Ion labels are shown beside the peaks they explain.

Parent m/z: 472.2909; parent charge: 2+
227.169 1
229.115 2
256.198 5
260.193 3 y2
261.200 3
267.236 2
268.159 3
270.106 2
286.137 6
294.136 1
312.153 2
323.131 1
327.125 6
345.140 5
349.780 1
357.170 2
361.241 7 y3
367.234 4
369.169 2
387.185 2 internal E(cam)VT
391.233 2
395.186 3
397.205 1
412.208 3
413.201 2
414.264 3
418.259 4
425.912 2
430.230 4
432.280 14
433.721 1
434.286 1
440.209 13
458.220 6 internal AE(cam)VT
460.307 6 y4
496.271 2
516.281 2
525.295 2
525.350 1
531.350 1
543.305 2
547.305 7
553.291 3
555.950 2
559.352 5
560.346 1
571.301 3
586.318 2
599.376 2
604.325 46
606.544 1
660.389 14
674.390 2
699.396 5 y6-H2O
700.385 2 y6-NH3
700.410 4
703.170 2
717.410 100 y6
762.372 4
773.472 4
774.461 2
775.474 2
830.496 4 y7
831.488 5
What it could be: {"LLAE(cam)VTLK": "60%", "(cam)-LLAEVTLK": "10%"}
These differ only in where the modification sits.
Neutral mass: 942.567 Da

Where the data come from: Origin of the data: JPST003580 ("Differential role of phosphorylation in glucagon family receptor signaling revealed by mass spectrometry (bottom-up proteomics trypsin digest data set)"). Source species: Homo sapiens. The digestion used trypsin.